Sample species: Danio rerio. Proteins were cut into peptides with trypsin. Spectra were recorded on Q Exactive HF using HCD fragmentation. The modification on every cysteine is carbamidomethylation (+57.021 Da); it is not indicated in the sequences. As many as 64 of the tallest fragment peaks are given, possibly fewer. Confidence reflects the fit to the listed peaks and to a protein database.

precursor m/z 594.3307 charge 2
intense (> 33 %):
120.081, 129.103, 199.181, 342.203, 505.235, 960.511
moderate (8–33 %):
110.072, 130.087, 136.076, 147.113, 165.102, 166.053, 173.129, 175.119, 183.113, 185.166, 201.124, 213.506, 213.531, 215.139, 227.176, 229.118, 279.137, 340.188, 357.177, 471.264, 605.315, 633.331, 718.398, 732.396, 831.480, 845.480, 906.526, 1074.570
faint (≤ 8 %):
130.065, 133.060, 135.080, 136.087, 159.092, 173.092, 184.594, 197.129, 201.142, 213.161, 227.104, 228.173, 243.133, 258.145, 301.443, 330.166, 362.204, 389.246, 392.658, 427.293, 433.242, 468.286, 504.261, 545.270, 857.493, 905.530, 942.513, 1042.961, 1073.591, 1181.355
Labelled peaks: y1 +K at 147.113, y4 +DLE at 504.261, y5 +T at 605.315, y6 +L at 718.398, y7 +I at 831.480, y9 +DQ at 1074.570, b2 +ID at 229.118, b3 +Q at 357.177, y1-H2O at 129.103, y1-NH3 at 130.087, y2-H2O at 258.145, y8-NH3 at 942.513, y8-H2O^2+ at 471.264, a2 at 201.124, int(LTD) at 330.166
Match: IDQILTDLEK (almost certain)
Precursor mass error: +2.0 ppm; Intensity explained: 25%; Cleavages seen: 7 of 9; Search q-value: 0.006; From protein: Ethanolamine-phosphate phospho-lyase (etnppl, Q7SY54); Protein's organism: Danio rerio